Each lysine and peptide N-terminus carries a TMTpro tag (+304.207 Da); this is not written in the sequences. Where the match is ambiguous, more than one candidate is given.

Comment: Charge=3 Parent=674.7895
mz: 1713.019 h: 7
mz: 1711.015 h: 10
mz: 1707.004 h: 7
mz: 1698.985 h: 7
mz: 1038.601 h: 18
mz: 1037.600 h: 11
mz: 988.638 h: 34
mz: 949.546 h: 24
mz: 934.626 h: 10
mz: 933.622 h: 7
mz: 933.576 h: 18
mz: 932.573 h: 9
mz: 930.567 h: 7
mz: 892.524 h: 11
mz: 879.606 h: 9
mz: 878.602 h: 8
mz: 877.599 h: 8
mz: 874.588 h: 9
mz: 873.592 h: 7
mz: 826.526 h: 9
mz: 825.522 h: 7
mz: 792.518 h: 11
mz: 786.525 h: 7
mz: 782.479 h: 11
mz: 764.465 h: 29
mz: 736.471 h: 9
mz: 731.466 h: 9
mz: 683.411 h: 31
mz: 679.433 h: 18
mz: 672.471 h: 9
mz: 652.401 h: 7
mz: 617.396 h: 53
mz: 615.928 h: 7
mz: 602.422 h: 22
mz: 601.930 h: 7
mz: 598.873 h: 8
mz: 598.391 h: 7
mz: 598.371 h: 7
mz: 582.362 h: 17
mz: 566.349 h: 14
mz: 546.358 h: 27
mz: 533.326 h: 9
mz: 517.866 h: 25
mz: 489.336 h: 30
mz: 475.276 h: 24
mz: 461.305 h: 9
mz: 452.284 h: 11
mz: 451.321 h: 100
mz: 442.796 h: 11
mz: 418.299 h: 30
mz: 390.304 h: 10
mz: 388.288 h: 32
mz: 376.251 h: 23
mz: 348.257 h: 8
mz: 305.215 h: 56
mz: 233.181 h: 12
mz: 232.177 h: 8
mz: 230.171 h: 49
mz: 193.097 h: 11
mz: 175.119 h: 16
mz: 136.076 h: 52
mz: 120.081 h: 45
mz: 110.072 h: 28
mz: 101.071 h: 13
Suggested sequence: AIIKPVIIDK - 0.99
Modifications: only the fixed ones | Formula: C77[13C]21H171N15[15N]6O22 | Monoisotopic mass: 2021.3434 Da | Precursor error: +1.6 ppm | Explained intensity: 31% | Backbone bonds with an ion: 8 of 9 | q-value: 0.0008 | Residues whose order the peaks leave open: P5-V6
Peak labels:
| m/z | ion |
|---|---|
| 305.215 | intact tag |
| 348.257 | a1 |
| 376.251 | b1 |
| 451.321 | y1 |
| 489.336 | b2 |
| 517.866 | b4(2+) |
| 566.349 | y2 |
| 602.422 | b3 |
| 615.928 | b6(2+) |
| 672.471 | b7(2+) |
| 679.433 | y3 |
| 786.525 | b9(2+) |
| 792.518 | y4 |
| 988.638 | y6 |

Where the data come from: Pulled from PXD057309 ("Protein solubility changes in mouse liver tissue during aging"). The material is from Mus musculus. Liver fractions run on short gels, in-gel trypsin digestion, TMT 18-plex labelling, pooled, basic pH reverse-phase offline fractionation, nano C18 acidic LC-MS/MS (90 min) in data-dependent HCD mode. The sample: run type: fraction series; material: liver; fraction: 15. Enzyme: trypsin. The mass spectrometer used was Orbitrap Exploris 480, with HCD as the fragmentation method.